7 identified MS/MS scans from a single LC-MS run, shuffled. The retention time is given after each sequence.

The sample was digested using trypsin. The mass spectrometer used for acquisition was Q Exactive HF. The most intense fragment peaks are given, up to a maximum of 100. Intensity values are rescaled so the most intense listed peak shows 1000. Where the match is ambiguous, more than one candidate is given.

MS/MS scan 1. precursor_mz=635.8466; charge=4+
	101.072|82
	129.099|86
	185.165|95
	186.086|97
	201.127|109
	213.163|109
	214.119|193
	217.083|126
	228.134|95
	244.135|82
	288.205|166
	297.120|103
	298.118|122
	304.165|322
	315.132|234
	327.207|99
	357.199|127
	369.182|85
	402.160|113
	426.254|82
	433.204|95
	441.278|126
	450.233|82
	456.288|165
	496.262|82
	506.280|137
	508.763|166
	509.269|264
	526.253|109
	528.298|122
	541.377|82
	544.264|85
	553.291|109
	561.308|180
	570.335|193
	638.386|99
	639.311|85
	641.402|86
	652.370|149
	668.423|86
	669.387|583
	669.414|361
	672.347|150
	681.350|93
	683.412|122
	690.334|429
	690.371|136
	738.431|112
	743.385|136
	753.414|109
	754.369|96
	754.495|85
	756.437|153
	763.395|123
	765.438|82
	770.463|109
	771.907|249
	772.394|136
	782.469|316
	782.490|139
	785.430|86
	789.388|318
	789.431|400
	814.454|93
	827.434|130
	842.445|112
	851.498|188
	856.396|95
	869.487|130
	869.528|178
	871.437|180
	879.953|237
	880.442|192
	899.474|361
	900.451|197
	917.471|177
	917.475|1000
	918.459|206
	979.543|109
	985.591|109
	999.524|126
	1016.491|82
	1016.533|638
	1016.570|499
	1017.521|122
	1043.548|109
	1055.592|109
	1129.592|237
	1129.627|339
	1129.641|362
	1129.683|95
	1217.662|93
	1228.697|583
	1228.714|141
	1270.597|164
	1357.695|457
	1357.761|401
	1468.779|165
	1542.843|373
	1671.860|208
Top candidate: VNIKDVLSEGQEVIVQVEKEER, 99%
Annotated peaks:
m/z 101.07: immonium Q
m/z 185.17: internal-VL-CO
m/z 186.09: internal-GQ
m/z 213.16: internal-VL
m/z 214.12: b2
m/z 217.08: internal-SE
m/z 228.13: internal-NI
m/z 297.12: internal-EGQ-H2O
m/z 304.17: y2
m/z 315.13: internal-EGQ
m/z 327.21: b3
m/z 402.16: internal-SEGQ
m/z 426.25: b8-H2O²⁺
m/z 433.20: y3
m/z 450.23: y7-H2O²⁺
m/z 508.76: y8²⁺
m/z 528.30: b10²⁺
m/z 544.26: y4-NH3
m/z 553.29: b5-NH3
m/z 561.31: y4
m/z 570.34: b5
m/z 641.40: a6
m/z 652.37: b6-NH3
m/z 669.39: b6
m/z 690.33: y5
m/z 743.39: y12²⁺
m/z 763.40: y13-NH3²⁺
m/z 765.44: b7-NH3
m/z 771.91: y13²⁺
m/z 772.39: y6-NH3
m/z 782.47: b7
m/z 789.43: b21³⁺
m/z 827.43: y14-H2O²⁺
m/z 851.50: b8-H2O
m/z 871.44: y15-NH3²⁺
m/z 879.95: y15²⁺
m/z 899.47: y7-H2O
m/z 900.45: y7-NH3
m/z 917.47: y7
m/z 999.52: y8-NH3
m/z 1016.53: y8
m/z 1043.55: y18²⁺
m/z 1055.59: b10
m/z 1129.63: y9
m/z 1228.70: y10
m/z 1468.78: y12-NH3
m/z 1671.86: y14
tR = 24.2 min

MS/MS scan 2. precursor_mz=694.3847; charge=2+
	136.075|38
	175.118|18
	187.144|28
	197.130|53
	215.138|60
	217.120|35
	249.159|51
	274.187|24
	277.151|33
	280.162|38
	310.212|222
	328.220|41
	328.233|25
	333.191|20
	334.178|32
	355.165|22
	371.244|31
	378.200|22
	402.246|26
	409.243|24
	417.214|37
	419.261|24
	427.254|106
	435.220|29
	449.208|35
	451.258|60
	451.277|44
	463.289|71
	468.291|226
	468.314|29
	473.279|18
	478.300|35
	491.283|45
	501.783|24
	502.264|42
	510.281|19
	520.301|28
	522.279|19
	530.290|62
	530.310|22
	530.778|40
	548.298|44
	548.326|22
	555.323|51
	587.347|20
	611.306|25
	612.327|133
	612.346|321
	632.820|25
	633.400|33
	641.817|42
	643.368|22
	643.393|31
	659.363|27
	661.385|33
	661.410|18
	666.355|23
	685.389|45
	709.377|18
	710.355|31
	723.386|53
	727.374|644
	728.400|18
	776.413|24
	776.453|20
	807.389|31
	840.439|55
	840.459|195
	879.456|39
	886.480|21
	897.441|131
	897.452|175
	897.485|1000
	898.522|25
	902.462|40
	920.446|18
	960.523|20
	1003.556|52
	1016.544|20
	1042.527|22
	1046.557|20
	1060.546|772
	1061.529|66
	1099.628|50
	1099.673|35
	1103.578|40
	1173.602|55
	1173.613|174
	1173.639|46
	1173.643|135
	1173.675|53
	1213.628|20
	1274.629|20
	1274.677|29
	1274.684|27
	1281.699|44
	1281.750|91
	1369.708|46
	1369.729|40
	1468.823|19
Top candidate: LTLYGIDGSPPVR, 99%
Annotated peaks:
m/z 136.08: immonium Y
m/z 175.12: y1
m/z 187.14: a2
m/z 197.13: b2-H2O
m/z 215.14: b2
m/z 274.19: y2
m/z 310.21: b3-H2O
m/z 328.22: b3
m/z 371.24: y3
m/z 378.20: internal-TLY
m/z 435.22: internal-TLYG
m/z 451.26: y4-NH3
m/z 463.29: a4
m/z 468.29: y4
m/z 473.28: b4-H2O
m/z 491.28: b4
m/z 530.29: b5-H2O
m/z 530.78: y10²⁺
m/z 548.30: b5
m/z 555.32: y5
m/z 612.35: y6
m/z 633.40: a6
m/z 643.39: b6-H2O
m/z 661.39: b6
m/z 685.39: precursor-H2O²⁺
m/z 709.38: y7-H2O
m/z 710.36: y7-NH3
m/z 727.37: y7
m/z 776.41: b7
m/z 840.46: y8
m/z 879.46: y9-H2O
m/z 897.49: y9
m/z 902.46: b9-H2O
m/z 1042.53: y10-H2O
m/z 1060.55: y10
m/z 1173.64: y11
m/z 1213.63: b12
m/z 1274.68: y12
tR = 17.1 min

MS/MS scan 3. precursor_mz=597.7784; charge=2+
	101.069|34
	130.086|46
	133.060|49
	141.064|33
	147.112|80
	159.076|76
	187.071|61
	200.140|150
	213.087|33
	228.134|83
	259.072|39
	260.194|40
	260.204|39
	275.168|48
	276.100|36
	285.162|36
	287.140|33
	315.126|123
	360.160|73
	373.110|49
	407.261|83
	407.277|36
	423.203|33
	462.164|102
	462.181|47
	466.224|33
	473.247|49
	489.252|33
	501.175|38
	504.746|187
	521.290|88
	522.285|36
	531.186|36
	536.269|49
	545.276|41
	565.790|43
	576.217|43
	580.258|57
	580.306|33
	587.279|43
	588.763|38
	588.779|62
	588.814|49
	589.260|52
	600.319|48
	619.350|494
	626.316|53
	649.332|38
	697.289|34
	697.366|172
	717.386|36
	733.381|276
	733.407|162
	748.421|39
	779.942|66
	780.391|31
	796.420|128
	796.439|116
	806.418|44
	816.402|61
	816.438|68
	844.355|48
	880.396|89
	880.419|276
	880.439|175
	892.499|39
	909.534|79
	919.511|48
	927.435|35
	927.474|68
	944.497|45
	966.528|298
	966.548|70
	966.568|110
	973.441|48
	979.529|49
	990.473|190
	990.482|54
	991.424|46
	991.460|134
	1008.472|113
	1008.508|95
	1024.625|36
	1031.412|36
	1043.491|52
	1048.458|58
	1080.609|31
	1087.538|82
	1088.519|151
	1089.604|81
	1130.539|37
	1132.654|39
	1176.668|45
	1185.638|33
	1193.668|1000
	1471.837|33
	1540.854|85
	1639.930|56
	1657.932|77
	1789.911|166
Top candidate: GEQM(ox)NPDFIK, 99%
Annotated peaks:
m/z 101.07: immonium Q
m/z 130.09: y1-NH3
m/z 147.11: y1
m/z 159.08: a2
m/z 187.07: b2
m/z 260.19: y2
m/z 287.14: a3
m/z 315.13: b3
m/z 407.26: y3
m/z 462.16: b4
m/z 504.75: y8²⁺
m/z 522.29: y4
m/z 576.22: b5
m/z 588.78: precursor-H2O²⁺
m/z 589.26: precursor-NH3²⁺
m/z 619.35: y5
m/z 733.38: y6
m/z 880.42: y7
m/z 990.47: y8-H2O
m/z 991.46: y8-NH3
m/z 1008.47: y8
m/z 1031.41: b9-NH3
m/z 1048.46: b9
tR = 11.3 min

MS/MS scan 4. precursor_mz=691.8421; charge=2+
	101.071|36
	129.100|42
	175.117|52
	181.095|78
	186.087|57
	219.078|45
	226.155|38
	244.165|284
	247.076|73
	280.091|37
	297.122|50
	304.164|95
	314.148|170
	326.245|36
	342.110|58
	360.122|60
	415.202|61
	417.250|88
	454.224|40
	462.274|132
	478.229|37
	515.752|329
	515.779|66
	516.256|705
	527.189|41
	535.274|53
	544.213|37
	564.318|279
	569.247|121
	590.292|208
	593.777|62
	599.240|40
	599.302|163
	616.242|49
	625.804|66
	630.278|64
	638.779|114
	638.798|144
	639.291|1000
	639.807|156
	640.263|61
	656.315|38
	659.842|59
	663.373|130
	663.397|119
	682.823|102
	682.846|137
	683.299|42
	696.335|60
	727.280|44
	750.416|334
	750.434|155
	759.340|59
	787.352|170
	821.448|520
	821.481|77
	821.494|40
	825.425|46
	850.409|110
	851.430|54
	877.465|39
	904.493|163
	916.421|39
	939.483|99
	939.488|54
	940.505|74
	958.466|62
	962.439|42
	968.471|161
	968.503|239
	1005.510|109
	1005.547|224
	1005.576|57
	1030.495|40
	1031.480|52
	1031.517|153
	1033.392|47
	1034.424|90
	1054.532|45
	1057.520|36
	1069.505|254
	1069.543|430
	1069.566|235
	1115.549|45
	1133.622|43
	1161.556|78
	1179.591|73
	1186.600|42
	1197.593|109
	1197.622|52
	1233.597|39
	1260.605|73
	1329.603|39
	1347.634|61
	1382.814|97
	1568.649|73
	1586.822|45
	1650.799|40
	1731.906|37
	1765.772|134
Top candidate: NAQTM(ox)ASVFIER, 99%
Annotated peaks:
m/z 101.07: immonium Q
m/z 175.12: y1
m/z 186.09: b2
m/z 297.12: b3-NH3
m/z 304.16: y2
m/z 314.15: b3
m/z 417.25: y3
m/z 535.27: y9²⁺
m/z 544.21: b5-H2O
m/z 564.32: y4
m/z 590.29: y10-H2O²⁺
m/z 599.30: y10²⁺
m/z 616.24: b6-NH3
m/z 625.80: y11-H2O²⁺
m/z 659.84: precursor-CH4SO²⁺
m/z 663.37: y5
m/z 682.85: precursor-H2O²⁺
m/z 750.42: y6
m/z 821.45: y7
m/z 904.49: y8-CH4SO
m/z 968.50: y8
m/z 1005.55: y9-CH4SO
m/z 1069.54: y9
m/z 1179.59: y10-H2O
m/z 1197.59: y10
tR = 13.8 min

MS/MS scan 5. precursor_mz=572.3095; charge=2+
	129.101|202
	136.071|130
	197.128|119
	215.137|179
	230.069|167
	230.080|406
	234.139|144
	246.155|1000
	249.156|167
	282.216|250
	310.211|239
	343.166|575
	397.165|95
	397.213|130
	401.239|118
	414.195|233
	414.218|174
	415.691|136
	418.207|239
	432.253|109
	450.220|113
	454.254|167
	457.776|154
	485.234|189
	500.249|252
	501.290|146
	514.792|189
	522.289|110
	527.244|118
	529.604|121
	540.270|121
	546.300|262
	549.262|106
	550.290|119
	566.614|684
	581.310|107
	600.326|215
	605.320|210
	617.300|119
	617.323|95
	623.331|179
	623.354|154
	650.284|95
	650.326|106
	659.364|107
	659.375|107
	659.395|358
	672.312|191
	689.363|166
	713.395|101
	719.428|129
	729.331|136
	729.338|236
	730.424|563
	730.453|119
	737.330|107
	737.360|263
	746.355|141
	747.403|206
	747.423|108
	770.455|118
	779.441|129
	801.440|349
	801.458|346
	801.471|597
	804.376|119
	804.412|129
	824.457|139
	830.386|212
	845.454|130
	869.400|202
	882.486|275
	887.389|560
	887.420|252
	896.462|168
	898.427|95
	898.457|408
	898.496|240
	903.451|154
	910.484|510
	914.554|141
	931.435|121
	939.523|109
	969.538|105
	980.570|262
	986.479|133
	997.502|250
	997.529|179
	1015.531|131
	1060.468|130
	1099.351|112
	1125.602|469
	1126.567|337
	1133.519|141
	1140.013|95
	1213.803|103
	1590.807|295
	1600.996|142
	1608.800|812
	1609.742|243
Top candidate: DNLAALKGDAR, 99%
Annotated peaks:
m/z 230.08: b2
m/z 246.16: y2
m/z 343.17: b3
m/z 397.17: b4-NH3
m/z 401.24: y8²⁺
m/z 414.20: b4
m/z 418.21: y4
m/z 457.78: y9²⁺
m/z 485.23: b5
m/z 514.79: y10²⁺
m/z 546.30: y5
m/z 659.38: y6
m/z 713.40: y7-NH3
m/z 730.42: y7
m/z 801.46: y8
m/z 898.46: b9
m/z 914.55: y9
tR = 10.0 min

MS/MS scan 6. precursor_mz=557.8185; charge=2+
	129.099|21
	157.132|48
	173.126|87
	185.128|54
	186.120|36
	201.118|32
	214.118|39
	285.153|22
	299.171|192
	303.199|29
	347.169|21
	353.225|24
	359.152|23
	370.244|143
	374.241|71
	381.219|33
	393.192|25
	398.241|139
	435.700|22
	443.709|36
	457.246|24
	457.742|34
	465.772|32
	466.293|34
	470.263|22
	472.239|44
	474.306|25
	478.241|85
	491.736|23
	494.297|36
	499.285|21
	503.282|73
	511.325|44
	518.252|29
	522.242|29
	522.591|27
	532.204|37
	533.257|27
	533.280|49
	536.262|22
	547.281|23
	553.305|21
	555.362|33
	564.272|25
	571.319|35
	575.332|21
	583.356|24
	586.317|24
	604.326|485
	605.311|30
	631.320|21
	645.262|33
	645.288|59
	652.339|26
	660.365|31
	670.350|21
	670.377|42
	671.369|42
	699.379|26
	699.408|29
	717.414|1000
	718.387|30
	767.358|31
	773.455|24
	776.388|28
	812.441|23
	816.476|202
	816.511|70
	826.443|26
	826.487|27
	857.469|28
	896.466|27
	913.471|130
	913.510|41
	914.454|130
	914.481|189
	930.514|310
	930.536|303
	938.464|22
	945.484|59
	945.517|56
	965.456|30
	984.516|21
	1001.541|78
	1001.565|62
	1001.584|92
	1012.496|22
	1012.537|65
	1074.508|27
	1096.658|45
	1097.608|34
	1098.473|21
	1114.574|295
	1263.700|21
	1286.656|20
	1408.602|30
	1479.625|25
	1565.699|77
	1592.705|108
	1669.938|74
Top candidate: LANVLTEAGVK, 90%
Annotated peaks:
m/z 157.13: a2
m/z 185.13: b2
m/z 214.12: internal-NV
m/z 285.15: internal-ANV
m/z 299.17: b3
m/z 303.20: y3
m/z 370.24: a4
m/z 374.24: y4
m/z 381.22: b4-NH3
m/z 398.24: b4
m/z 457.25: y9-NH3²⁺
m/z 465.77: y9²⁺
m/z 494.30: b5-NH3
m/z 503.28: y5
m/z 511.33: b5
m/z 586.32: y6-H2O
m/z 604.33: y6
m/z 699.41: y7-H2O
m/z 717.41: y7
m/z 812.44: b8
m/z 816.48: y8
m/z 913.51: y9-NH3
m/z 930.54: y9
m/z 1001.57: y10
tR = 15.0 min

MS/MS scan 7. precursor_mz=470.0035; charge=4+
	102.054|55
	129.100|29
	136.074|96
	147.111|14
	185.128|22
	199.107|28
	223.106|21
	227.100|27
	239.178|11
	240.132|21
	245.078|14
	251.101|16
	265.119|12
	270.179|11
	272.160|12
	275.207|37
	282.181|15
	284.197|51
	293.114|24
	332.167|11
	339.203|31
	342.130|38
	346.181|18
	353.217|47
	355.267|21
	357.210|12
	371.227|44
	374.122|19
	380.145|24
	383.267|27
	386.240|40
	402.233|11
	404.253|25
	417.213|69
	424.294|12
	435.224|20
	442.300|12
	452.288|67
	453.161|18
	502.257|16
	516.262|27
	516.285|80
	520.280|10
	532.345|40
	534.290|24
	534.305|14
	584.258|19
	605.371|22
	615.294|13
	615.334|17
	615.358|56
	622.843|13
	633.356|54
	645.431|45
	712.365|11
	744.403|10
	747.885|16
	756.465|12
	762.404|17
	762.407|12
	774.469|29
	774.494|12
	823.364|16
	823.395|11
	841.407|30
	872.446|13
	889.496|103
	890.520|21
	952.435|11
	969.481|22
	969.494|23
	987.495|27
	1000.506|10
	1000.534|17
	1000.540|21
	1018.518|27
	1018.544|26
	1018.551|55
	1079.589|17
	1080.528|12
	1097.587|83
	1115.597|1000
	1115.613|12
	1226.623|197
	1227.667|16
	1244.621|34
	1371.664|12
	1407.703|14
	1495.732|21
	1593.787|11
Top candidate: IAVVSYEPEDEIKEKK, 99%
Annotated peaks:
m/z 102.05: immonium E
m/z 136.07: immonium Y
m/z 147.11: y1
m/z 185.13: b2
m/z 223.11: internal-SY-CO
m/z 245.08: internal-ED
m/z 251.10: internal-SY
m/z 265.12: internal-YE-CO
m/z 270.18: internal-AVV
m/z 275.21: y2
m/z 284.20: b3
m/z 293.11: internal-YE
m/z 342.13: internal-PED
m/z 353.22: internal-EIK-H2O
m/z 371.23: internal-EIK
m/z 374.12: internal-EDE
m/z 380.15: internal-SYE
m/z 383.27: b4
m/z 386.24: y3-H2O
m/z 404.25: y3
m/z 452.29: b5-H2O
m/z 532.35: y4
m/z 584.26: internal-PEDEI
m/z 615.36: b6-H2O
m/z 633.36: b6
m/z 645.43: y5
m/z 744.40: b7-H2O
m/z 747.89: y12²⁺
m/z 756.47: y6-H2O
m/z 762.40: b7
m/z 774.47: y6
m/z 889.50: y7
m/z 1000.53: y8-H2O
m/z 1018.54: y8
m/z 1097.59: y9-H2O
m/z 1115.60: y9
m/z 1226.62: y10-H2O
m/z 1244.62: y10
m/z 1407.70: y11
m/z 1593.79: y13
tR = 11.9 min